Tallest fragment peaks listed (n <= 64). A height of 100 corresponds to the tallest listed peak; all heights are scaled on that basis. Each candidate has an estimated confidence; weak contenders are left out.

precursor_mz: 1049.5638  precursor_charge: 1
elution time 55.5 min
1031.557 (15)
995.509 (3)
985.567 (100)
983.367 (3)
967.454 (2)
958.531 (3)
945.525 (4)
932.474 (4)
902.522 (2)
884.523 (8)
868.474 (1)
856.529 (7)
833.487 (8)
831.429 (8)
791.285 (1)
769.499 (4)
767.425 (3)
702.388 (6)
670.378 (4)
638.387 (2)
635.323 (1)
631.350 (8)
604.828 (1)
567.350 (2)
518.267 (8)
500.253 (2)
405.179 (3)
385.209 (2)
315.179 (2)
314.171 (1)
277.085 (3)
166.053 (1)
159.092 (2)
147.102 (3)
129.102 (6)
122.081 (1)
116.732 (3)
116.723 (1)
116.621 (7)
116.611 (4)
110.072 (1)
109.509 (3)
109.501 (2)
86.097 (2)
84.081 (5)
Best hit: M[Oxidation]EKLLAETV [probable]
Modified residues: oxidation on M1
Elemental formula: C45H80N10O16S
Error: +8.6 ppm
Matched intensity: 31%
Order not fixed by the main ion series: none
Fragment ions:
immonium K-NH3 84.081
immonium L/I 86.097
b2+ 277.085
int(LAE) 314.171
b3+ 405.179
b4-H2O+ 500.253
b4+ 518.267
b5-CH4SO+ 567.350
b5+ 631.350
b6-CH4SO+ 638.387
b6+ 702.388
b7+ 831.429
b8-CH4SO+ 868.474
y8-H2O+ 884.523
y8+ 902.522
b8+ 932.474
precursor-H2O+ 1031.557

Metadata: Species: Homo sapiens. Sample details: strain: HMy2.C1R transfected with HLA-B*40:02; material: B lymphoblastoid cells; extract: HLA class I-bound peptides (W6/32 immunoaffinity, acid elution). Was there a digestion step? No, the peptides were measured without protease treatment. Run on Q Exactive, fragmented with HCD.